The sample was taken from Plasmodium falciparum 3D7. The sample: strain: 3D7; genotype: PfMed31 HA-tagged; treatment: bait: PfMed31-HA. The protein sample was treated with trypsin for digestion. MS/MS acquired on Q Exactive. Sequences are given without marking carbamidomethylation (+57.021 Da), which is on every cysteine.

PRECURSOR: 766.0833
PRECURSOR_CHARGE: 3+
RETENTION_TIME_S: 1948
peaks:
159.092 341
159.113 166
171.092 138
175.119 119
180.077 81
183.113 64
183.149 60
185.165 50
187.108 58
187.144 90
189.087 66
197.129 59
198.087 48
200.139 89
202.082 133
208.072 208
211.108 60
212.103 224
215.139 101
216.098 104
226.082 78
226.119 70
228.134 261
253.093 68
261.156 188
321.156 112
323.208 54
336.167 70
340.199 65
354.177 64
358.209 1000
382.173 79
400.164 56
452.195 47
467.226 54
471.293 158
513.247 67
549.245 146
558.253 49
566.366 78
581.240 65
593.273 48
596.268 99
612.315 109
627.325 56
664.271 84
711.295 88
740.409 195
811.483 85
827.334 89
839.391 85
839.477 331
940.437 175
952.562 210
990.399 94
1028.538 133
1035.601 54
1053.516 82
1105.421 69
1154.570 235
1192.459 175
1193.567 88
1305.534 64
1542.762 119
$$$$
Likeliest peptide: KVHDFLVLTSQSNENLLPNK (prob. 90%)
Elemental formula: C102H166N28O32; Calculated monoisotopic mass: 2295.2223 Da; Error: +2.5 ppm; Intensity explained: 33%; Cleavages seen: 8 of 19; From protein: High molecular weight rhoptry protein 2 (RhopH2, C0H571)
Peak labels:
* 261.156 = y2
* 340.199 = y3-H2O
* 358.209 = y3
* 400.164 = int HDF
* 471.293 = y4
* 513.247 = int HDFL
* 627.325 = b5
* 740.409 = b6
* 811.483 = a7
* 839.477 = b7
* 952.562 = b8
* 1028.538 = y9
* 1035.601 = b9-H2O